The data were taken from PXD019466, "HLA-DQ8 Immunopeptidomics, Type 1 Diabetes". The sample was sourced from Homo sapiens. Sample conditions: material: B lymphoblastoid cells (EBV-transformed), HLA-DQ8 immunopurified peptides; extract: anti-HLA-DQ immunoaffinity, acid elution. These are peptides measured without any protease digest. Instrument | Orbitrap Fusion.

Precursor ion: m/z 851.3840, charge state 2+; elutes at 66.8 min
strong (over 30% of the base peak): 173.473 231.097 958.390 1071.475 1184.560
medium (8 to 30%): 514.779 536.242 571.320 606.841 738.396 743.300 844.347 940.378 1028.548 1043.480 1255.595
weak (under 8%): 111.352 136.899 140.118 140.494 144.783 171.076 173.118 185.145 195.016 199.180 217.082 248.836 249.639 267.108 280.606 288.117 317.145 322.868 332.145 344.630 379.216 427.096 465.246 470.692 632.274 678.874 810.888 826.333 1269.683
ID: HEFEEATNLLADTPD (prob. 99%)
Modified residues: none; Chemical formula: C73H108N18O29; Monoisotopic mass: 1700.7530 Da; Error: +0.3 ppm; Explained intensity: 63%; Bonds covered: 9 of 14; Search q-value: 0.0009; Neutral mass: 1700.753 Da; Order taken from the database: H1-E2, F3-A6, P14-D15
Fragment assignments: y2 231.097; b8 958.390; b9 1071.475; b10 1184.560; b11 1255.595; b6 743.300; b9++ 536.242; b8-H2O 940.378; b7 844.347; a9 1043.480; b7-H2O 826.333; b2 267.108; b8-H2O++ 470.692; y3 332.145; int ADT 288.117; int DT 217.082